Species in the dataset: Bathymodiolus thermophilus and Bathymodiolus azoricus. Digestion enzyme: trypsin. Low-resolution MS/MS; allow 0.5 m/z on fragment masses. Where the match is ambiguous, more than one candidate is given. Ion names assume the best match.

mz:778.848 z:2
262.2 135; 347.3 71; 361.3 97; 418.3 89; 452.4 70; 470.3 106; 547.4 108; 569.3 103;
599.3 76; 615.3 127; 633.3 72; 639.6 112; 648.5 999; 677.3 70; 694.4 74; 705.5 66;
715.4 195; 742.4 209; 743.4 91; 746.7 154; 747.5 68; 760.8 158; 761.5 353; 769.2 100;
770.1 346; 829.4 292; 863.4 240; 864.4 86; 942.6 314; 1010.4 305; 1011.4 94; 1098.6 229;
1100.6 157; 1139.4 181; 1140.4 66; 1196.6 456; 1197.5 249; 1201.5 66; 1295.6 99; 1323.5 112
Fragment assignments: 347.3 y3; 863.4 y8; 1196.6 y11; 1295.6 y12; 648.5 y12++; 705.5 y13++; 262.2 b2; 361.3 b3; 694.4 b6; 1323.5 b12; 677.3 b6-NH3; 418.3 y4 or b4; 547.4 y5 or b5; 1010.4 y9 or b9; 1139.4 b10 or y10; 770.1 precursor-H2O++; 864.4 y8 M+1; 1197.5 y11 M+1
Ranked matches:
1. FNVGEM(+15.99)SNDEALSK: 99%
Theoretical neutral mass: 1555.6824 Da | Matched intensity: 54% | Bond coverage: 6 of 13 | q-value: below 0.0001